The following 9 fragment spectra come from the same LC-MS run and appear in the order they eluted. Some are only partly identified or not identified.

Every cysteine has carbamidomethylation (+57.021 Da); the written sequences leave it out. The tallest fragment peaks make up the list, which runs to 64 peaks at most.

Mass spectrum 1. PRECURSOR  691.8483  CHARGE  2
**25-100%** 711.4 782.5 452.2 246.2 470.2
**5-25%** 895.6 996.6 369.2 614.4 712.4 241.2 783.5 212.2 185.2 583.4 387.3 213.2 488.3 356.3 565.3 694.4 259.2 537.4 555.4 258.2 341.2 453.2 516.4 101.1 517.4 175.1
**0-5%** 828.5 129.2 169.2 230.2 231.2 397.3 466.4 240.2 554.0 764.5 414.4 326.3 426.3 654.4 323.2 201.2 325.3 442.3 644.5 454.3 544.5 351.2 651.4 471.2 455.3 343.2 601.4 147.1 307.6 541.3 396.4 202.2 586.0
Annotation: no ion series assigned
Assignment: no reliable match

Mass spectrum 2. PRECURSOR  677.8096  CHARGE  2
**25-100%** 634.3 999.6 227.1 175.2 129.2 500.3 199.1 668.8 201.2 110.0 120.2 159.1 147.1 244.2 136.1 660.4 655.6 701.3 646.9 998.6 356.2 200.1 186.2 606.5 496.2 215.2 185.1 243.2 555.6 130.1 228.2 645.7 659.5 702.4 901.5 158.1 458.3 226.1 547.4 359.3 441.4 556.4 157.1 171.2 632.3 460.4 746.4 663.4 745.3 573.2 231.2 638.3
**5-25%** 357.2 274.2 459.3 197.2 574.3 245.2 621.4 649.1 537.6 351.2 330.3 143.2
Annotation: no ion series assigned
Assignment: unassigned

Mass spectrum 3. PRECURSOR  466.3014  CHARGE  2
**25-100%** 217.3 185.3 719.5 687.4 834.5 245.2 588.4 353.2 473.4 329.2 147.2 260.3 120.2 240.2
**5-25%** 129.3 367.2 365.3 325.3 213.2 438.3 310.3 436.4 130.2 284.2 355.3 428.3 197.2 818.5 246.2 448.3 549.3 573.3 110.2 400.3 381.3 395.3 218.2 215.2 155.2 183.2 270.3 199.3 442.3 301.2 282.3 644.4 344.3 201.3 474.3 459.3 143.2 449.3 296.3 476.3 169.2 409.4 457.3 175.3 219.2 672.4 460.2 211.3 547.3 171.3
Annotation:
* 147.2 = y(1) +K
* 218.2 = y(2) +A
* 365.3 = y(3) +F
* 436.4 = y(4) +A
* 549.3 = y(5) +L
* 719.5 = y(7) +GL
* 818.5 = y(8) +V
* 213.2 = b(2) +LV
* 270.3 = b(3) +G
* 129.3 = y(1)-H2O
* 185.3 = a(2)
* 457.3 = p-H2O²⁺
* 120.2 = imm. F
Assignment: LVGLLAFAK
Certainty: secure, 99%

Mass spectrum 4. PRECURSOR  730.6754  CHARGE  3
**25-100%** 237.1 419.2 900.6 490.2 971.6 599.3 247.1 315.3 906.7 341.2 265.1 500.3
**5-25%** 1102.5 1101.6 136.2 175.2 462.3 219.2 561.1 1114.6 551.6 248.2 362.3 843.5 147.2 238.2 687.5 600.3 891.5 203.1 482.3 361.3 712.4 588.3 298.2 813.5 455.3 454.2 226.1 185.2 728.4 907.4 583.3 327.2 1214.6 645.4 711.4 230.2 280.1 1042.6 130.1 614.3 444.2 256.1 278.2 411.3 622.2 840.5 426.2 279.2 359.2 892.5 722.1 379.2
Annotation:
* 147.2 = y(1) +K
* 462.3 = y(3) +WE
* 599.3 = y(4) +H
* 728.4 = y(5) +E
* 891.5 = y(6) +Y
* 1101.6 = y(8) +PL
* 551.6 = y(8)²⁺
* 906.7 = y(14)²⁺
* 265.1 = b(2) +TY
* 379.2 = b(3) +N
* 130.1 = y(1)-NH3
* 444.2 = y(3)-H2O
* 711.4 = y(5)-NH3
* 247.1 = b(2)-H2O
* 237.1 = a(2)
* 136.2 = imm. Y
* 600.3 = y(4) M+1
* 892.5 = y(6) M+1
Assignment: TYNPQDIEQPLYEHWEK
Certainty: probable, 90%

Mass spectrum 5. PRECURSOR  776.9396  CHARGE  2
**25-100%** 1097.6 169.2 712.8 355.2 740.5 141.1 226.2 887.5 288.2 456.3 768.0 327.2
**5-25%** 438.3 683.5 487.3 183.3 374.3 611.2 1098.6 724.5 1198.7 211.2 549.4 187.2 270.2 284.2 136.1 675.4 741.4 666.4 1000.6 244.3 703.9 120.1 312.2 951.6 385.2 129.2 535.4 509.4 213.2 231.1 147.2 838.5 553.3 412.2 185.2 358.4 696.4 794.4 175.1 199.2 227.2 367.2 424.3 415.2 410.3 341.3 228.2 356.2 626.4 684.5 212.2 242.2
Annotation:
* 244.3 = y(2) +KP
* 887.5 = y(7)
* 1000.6 = y(8) +I
* 1097.6 = y(9) +P
* 549.4 = y(9)²⁺
* 456.3 = b(5)
* 553.3 = b(6) +P
* 666.4 = b(7) +I
* 226.2 = y(2)-H2O
* 683.5 = y(6)-H2O
* 438.3 = b(5)-H2O
* 535.4 = b(6)-H2O
* 768.0 = p-H2O²⁺
* 1098.6 = y(9) M+1
Assignment: DGGIIPIWDKTLKP
Certainty: favoured, 80%
Not ruled out: none of these [outside chance, 20%]

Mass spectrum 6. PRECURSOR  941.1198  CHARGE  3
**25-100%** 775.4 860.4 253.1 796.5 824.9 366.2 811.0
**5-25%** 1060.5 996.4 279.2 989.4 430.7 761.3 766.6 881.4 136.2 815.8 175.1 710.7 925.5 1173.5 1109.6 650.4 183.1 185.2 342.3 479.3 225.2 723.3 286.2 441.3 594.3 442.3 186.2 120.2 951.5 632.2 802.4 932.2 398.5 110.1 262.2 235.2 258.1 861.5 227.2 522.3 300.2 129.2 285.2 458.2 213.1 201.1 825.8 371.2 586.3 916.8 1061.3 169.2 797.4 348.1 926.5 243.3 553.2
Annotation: no ion series assigned
Assignment: unknown

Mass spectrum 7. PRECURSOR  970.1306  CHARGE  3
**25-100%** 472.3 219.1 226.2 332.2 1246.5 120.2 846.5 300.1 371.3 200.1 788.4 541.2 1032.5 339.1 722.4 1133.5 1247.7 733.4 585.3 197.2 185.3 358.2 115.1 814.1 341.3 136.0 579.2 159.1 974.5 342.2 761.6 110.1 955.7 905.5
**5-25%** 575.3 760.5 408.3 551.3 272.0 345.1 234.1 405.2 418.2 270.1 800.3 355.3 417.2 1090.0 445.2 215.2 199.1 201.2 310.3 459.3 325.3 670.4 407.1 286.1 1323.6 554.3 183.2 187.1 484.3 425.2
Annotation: no ion series assigned
Assignment: no reliable match

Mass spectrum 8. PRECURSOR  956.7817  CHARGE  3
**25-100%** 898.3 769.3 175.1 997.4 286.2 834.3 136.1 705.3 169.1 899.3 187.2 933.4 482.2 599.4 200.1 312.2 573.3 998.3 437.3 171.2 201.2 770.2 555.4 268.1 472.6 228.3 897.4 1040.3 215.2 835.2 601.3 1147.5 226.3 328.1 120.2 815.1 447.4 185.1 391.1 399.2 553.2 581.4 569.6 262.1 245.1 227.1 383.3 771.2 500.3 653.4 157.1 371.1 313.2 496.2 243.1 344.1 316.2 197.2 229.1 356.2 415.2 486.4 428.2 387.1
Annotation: no ion series assigned
Assignment: unknown

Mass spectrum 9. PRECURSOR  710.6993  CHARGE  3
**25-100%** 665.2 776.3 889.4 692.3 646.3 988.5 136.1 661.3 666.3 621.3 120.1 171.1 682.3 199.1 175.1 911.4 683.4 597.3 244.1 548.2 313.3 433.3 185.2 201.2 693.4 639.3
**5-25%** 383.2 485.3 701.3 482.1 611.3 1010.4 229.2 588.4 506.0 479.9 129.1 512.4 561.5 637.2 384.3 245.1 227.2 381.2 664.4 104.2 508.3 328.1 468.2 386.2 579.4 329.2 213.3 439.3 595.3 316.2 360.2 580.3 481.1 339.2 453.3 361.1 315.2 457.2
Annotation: no ion series assigned
Assignment: unknown

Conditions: Conditions of this sample: organism: Salmonella enterica serovar Typhimurium; material: cells; medium: M9CA medium with glucose. Digestion: trypsin. Analysis was carried out on Orbitrap Fusion Lumos. Fragments were measured at unit resolution, so match them within 0.5 m/z.